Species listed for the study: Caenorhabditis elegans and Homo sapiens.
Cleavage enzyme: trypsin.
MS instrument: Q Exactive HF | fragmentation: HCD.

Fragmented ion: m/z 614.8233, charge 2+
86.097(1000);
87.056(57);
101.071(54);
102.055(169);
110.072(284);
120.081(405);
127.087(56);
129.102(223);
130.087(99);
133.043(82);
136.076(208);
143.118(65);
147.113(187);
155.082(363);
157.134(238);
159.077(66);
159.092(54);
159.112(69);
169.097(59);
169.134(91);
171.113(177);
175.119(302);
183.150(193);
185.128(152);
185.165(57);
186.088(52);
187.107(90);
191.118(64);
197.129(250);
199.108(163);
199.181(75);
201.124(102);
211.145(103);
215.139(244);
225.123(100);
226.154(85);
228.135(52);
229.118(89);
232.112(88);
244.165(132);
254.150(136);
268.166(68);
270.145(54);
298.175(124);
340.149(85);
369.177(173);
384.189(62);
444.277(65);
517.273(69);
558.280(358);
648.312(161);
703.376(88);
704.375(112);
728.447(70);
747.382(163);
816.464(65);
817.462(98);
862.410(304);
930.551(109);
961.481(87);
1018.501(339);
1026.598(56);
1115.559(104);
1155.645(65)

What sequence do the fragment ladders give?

Precursor: m/z 614.8233; charge: 2+; neutral mass: 1227.632 Da.

The y series is read from the C-terminus and starts from water plus a proton (19.018):
y1 175.119: +156.101 = R
y(n) 517.273: +342.154 = an unresolved gap
y(n) 648.312: +131.039 = M
y(n) 747.382: +99.070 = V
y(n) 862.410: +115.028 = D
y(n) 961.481: +99.071 = V
y(n) 1018.501: +57.020 = G
y(n) 1115.559: +97.058 = P
Intact peptide (MH+) less the final y ion: 113.08 = L/I

Here is the b series, read from the N-terminus and starting from a proton (1.007):
b2 211.145: +210.138 = possibly L/I + P
b3 268.166: +57.021 = G

The steps fix LPGVDVM(342.154 Da)R, where a mass stands for residues that they leave open. Any L could be I.

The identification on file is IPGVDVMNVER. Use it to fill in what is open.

342.154 Da is NVE, whose residues add up to 342.154.
Total: 1227.628 Da calculated, 1227.632 Da from the precursor.

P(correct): 99%
Fragment assignments:
immonium L/I: 86.10
immonium N: 87.06
immonium E: 102.06
y1: 175.12
a2: 183.15
b2: 211.15
internal PGV: 254.15
b3: 268.17
internal PGVD: 369.18
y4: 517.27
y10^2: 558.28
y5: 648.31
y6: 747.38
y7: 862.41
y8: 961.48
y9: 1018.50
y10: 1115.56